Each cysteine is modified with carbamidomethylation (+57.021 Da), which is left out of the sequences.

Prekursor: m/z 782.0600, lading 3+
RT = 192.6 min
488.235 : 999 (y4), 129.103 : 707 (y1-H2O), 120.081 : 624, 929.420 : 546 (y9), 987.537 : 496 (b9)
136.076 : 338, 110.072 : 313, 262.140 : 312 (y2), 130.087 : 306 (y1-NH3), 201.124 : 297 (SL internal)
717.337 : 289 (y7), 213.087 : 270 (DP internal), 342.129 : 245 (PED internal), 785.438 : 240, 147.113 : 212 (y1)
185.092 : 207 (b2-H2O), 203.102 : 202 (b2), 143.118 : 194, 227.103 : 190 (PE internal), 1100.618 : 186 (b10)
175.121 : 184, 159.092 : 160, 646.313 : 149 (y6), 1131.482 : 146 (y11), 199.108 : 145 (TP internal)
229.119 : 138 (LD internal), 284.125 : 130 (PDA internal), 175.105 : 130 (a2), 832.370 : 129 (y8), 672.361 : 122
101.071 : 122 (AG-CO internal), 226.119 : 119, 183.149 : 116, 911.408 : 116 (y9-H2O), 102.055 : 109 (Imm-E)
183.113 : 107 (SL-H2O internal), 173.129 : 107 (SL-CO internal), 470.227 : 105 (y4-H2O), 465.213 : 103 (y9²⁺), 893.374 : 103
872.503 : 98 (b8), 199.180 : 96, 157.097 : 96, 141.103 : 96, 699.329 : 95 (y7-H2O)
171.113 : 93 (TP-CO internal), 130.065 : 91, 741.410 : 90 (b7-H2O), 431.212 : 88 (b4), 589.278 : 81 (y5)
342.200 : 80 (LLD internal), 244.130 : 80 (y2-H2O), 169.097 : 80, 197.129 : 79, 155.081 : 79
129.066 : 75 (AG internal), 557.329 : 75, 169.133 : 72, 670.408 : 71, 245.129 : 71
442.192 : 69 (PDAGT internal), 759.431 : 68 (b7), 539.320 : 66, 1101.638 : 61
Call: TTLDKSLLDIISDPDAGTPEDK
How sure: 99%
Mass error: -4.8 ppm; Explained intensity: 70%; Bond coverage: 15 of 21; Organism: Homo sapiens; Observed mass: 2343.158 Da; Stretches of unproven order: L3-D4, K5-L7, S12-D13, P19-E20

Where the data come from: The material is from Homo sapiens. Experimental condition: material: peripheral blood mononuclear cells; treatment: inflammatory stimulation; extract: cytoplasmic protein fraction; method: Q Exactive, shotgun LC-MS/MS. Digestion was done with trypsin. Fragmentation: HCD.